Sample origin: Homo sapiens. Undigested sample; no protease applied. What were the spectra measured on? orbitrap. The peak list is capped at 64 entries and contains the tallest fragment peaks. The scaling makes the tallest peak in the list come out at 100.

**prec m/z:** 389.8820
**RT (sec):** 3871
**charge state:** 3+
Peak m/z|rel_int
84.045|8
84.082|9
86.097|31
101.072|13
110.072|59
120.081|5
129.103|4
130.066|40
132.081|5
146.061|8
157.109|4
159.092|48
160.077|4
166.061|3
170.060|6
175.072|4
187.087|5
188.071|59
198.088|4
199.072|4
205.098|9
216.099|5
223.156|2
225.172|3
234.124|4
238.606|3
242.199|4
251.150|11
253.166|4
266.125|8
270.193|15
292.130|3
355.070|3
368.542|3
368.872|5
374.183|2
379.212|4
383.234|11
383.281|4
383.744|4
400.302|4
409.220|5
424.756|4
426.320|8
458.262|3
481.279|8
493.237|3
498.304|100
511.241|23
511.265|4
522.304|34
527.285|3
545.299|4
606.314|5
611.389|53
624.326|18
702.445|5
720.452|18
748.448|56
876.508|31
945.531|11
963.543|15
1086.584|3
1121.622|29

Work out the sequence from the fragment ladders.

With m/z 389.8820 and charge 3+, the precursor has a neutral mass of 1166.624 Da.

The b-ion series, read from the N-terminus, with a start of 1.007 (one proton):
b2 270.193: +269.186 = a gap that may be L/I + R (this step gives no order)
b3 383.281: +113.088 = L/I
b4 498.304: +115.023 = D
b5 611.389: +113.085 = L/I
b6 748.448: +137.059 = H
b7 876.508: +128.060 = Q
b8 963.543: +87.035 = S
Going from the last b ion to the whole peptide (MH+ minus water): 186.08 = W

Sequence with mass gaps: (269.186 Da)LDLHQSW. Leu and Ile weigh the same, so both are written L.

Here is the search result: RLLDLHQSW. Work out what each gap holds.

RL accounts for the 269.186 gap (calc. 269.185).
Whole peptide: calculated 1166.620 Da, measured 1166.624.

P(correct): 0.99
Assignments: y1 = 205.098, y2 = 292.130, b2 = 270.193, b3 = 383.281, b4 = 498.304, b5 = 611.389, b6 = 748.448, b7 = 876.508, b8 = 963.543, y1-H2O = 187.087, b2-NH3 = 253.166, b4-NH3 = 481.279, b8-H2O = 945.531, a2 = 242.199, a6 = 720.452, internal QS-H2O = 198.088, internal QS = 216.099, internal LH-CO = 223.156, internal LH = 251.150, internal HQ = 266.125, internal LHQ = 379.212, Q-NH3 immonium = 84.045, L/I immonium = 86.097, Q immonium = 101.072, H immonium = 110.072, W immonium = 159.092